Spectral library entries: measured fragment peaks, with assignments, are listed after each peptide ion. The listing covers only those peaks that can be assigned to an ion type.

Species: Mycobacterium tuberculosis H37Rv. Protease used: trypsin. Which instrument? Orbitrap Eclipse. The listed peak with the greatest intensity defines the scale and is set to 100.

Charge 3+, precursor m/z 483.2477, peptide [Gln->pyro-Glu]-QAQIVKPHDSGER
110.0711 9 imm(H)
155.0815 22 a2
158.0926 7 y1-17
175.1188 21 y1
183.0768 19 b2
200.1037 11 internal AQ
228.1702 6 internal VK
235.1187 9 internal PH
253.0944 4 internal HD
283.1378 6 a3
311.1357 74 b3
344.1554 8 y3-17
350.6544 33 y6(2+)
361.1803 6 y3
396.2248 10 a4
399.1816 74 y7(2+)
424.2207 8 b4
448.2175 38 y4
454.2247 8 y8-18(2+)
463.2291 36 y8(2+)
477.5762 5 precursor-17(3+)
512.7646 15 y9(2+)
563.2435 38 y5
569.3081 7 y10(2+)
624.8262 5 y11-17(2+)
625.3260 7 y11-17(2+) 13C
700.3013 24 y6
797.3557 100 y7
Estimated confidence: almost certain, 99%

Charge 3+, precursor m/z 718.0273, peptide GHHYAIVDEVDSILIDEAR
175.1187 17 y1
245.0771 13 internal DE
246.1557 14 y2
314.1352 8 b3-18
375.2002 20 y3
389.7031 8 b7(2+)
447.2184 23 b8(2+)
490.2273 30 y4
511.7398 40 b9(2+)
561.2735 7 b10(2+)
561.7772 8 b10(2+) 13C
566.2474 13 b5
603.3109 73 y5
618.7857 13 b11(2+)
653.2956 14 b12-18(2+)
662.3078 14 b12(2+)
679.3369 22 b6
709.8458 10 b13-18(2+)
716.3958 100 y6
778.4028 21 b7
829.4776 17 y7
893.4390 12 b8
916.5041 39 y8
1022.4720 27 b9
1031.5375 46 y9
Estimated confidence: almost certain, 99%

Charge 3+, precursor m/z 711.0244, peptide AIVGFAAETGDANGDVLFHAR
120.0806 53 imm(F)
157.1333 100 a2
175.1189 59 y1
185.1278 37 b2
246.1565 39 y2
383.2162 37 y3
530.2841 44 y4
643.3702 47 y5
686.8372 20 y13(2+)
742.4355 33 y6
786.8710 33 y15(2+)
822.3961 29 y16(2+)
914.4852 45 y8
965.4467 79 y19-17(2+)
1028.5336 45 y9
1099.5577 25 y10
1271.6106 37 y12
1372.6554 28 y13
Estimated confidence: almost certain, 99%

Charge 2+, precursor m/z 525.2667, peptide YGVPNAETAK
129.1020 12 y1-18
136.0755 28 imm(Y)
193.0974 7 a2
221.0921 43 b2
283.1407 7 internal PNA
301.1892 6 y3-18
319.1974 4 y3
365.6909 21 y7(2+)
412.1839 9 internal PNAE
448.2432 4 y4
519.2800 11 y5
633.3246 12 y6
712.3590 5 y7-18
730.3746 100 y7
886.4597 7 y9
Estimated confidence: almost certain, 99%